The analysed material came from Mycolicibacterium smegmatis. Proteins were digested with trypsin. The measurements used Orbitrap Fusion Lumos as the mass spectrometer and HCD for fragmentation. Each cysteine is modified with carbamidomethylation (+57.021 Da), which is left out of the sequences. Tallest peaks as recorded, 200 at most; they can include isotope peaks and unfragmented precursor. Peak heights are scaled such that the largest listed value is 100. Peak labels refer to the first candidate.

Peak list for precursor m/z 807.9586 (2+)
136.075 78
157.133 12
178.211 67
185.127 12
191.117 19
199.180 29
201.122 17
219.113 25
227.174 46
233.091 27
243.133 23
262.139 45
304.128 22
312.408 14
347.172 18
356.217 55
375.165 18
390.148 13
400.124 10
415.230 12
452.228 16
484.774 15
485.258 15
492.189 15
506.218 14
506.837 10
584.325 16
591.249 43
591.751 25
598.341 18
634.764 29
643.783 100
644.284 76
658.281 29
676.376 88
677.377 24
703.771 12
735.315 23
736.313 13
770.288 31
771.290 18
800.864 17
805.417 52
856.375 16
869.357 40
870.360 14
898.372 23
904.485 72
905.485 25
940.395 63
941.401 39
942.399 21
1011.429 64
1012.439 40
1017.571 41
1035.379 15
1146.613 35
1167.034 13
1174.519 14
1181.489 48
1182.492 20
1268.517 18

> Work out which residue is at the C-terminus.
Arginine (R)

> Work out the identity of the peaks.
676.376 y6, 904.485 y8, 356.217 b3, 805.417 y7, 227.174 b2, 1017.571 y9, 1146.613 y10, 199.180 a2, 905.485 y8 isotope, 677.377 y6 isotope, 598.341 b5, 485.258 internal LELE

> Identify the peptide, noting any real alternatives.
LLELELVEPSLGFR
Match probability: 0.99

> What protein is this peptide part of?
O-ureido-D-serine cyclo-ligase (MSMEI_3028, I7G1A1), residues 271 to 284; it is shared, with other genes numbering 1.

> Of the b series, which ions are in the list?
b2, b3 and b5.